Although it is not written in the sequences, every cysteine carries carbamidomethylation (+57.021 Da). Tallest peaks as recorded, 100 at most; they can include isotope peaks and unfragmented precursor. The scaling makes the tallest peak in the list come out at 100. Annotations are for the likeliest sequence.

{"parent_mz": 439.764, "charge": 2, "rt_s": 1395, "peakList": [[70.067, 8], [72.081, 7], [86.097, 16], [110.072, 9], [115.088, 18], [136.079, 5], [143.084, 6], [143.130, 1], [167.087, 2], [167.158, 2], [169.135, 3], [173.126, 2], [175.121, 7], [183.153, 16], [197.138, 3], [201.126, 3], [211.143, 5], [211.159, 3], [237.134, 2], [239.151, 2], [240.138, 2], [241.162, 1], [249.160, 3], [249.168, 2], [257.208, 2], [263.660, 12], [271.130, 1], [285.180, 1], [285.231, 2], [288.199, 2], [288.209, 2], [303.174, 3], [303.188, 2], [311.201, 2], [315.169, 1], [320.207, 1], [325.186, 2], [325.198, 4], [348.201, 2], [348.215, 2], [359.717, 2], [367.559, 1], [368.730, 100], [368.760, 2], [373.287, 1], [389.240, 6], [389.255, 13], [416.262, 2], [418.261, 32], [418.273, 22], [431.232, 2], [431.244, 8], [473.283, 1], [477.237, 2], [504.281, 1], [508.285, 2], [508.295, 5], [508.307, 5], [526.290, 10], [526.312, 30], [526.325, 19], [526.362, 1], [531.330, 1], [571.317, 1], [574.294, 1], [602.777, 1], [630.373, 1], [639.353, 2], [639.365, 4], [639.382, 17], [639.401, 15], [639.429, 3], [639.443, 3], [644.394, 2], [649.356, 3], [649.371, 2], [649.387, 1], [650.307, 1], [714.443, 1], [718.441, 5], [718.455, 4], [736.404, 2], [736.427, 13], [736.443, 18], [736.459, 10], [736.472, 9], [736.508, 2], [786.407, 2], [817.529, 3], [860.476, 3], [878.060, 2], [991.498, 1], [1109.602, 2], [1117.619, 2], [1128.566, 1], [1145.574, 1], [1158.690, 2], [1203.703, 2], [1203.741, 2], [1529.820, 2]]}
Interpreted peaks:
175.12: y1
288.20: y2
389.26: y3
526.31: y4
263.66: y4++
639.40: y5
320.21: y5++
736.44: y6
368.73: y6++
143.08: b1
240.14: b2
508.30: y4-H2O
311.20: y5-H2O++
718.44: y6-H2O
359.72: y6-H2O++
115.09: a1
431.24: p-NH3++
70.07: Imm-P
72.08: Imm-V
86.10: Imm-L/I
110.07: Imm-H
Candidate peptides:
1) [Carbamyl]-VPLHTLR (90%)
Monoisotopic mass: 877.5134 Da
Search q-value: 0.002
Source protein: Small ribosomal subunit protein uS3 (rpsC, A0ABN8UUH0)
Residues: 172-178
Neutral mass: 877.513 Da
Residues the ladder does not order: none

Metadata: Derived from Streptomyces globisporus. Sample conditions: material: mycelium; setting: rhizosphere isolate of wild medicinal plants; medium: ISP-4 broth; time: 3 days growth; extract: intracellular proteins, tryptic digest. Proteolysis was carried out with trypsin. Instrument = TripleTOF 5600.